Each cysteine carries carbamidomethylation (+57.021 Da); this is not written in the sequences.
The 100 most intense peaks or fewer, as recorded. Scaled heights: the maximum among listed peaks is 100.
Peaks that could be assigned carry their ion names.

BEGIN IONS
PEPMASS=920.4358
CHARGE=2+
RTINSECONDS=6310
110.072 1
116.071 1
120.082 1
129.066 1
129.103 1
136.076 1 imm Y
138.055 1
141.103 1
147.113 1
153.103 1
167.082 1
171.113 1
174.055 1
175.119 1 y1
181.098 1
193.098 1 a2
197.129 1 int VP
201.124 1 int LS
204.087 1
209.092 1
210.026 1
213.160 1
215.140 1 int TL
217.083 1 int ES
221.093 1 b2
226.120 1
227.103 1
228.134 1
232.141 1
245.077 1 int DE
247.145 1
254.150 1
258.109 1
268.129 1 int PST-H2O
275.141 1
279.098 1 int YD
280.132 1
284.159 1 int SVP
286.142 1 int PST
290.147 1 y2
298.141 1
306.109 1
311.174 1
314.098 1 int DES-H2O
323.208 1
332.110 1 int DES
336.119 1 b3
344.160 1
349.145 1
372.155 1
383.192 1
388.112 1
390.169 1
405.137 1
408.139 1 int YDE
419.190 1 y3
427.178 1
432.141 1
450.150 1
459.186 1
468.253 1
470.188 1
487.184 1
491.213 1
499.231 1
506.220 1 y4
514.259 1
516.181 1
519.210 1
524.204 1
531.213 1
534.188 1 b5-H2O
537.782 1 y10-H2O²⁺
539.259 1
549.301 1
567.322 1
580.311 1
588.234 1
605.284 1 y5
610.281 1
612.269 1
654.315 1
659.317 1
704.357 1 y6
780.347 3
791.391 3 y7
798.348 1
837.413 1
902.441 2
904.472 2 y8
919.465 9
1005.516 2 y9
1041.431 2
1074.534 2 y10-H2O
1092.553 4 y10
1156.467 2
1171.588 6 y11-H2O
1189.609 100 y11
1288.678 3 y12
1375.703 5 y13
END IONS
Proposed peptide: GYDESVPSTLSVVSEDR (confidence 99%)
Molecular formula: C77H122N20O32
Share of listed intensity explained: 80%
Backbone bonds with an ion: 15 of 16

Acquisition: Organisms in this study: Homo sapiens and Toxoplasma gondii RH. Experimental condition: strain: RH AP2XII-1 mAID / AP2XI-2 mAID; material: infected human foreskin fibroblast cells; genotype: AP2XII-1 and AP2XI-2 conditional double knockdown (auxin-inducible degron); treatment: indole-3-acetic acid (AP2 depletion); time: 48 h; medium: DMEM with 10% fetal bovine serum. Peptides were produced with trypsin as the protease. MS used: Q Exactive HF.